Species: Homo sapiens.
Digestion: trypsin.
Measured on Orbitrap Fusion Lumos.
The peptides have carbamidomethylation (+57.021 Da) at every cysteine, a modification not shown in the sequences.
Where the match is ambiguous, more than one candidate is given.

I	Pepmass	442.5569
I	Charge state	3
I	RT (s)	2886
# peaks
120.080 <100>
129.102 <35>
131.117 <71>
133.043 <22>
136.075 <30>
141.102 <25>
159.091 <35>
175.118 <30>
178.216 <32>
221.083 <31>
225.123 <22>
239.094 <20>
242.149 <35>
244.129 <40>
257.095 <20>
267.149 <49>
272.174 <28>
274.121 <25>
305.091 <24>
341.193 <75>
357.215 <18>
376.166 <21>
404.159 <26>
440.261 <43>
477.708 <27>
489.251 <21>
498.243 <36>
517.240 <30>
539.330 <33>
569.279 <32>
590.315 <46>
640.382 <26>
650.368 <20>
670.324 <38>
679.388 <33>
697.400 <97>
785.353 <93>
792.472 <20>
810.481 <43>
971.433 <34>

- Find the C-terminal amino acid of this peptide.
  R (arginine).

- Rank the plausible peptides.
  {"LQLWDTAGHER": "near certain"}

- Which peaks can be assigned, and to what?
  175.118	y1
498.243	y4
569.279	y5
670.324	y6
785.353	y7
971.433	y8
242.149	b2
477.708	y8-NH3 2+
225.123	b2-NH3
159.091	W immonium
Probable co-eluting peptide: LCSGVLGTVVHGK, 3+, precursor 442.91. Ions: b2 274.121, y3 341.193, y4 440.261, b5 517.240, y5 539.330, y6 640.382, y7 697.400, y8 810.481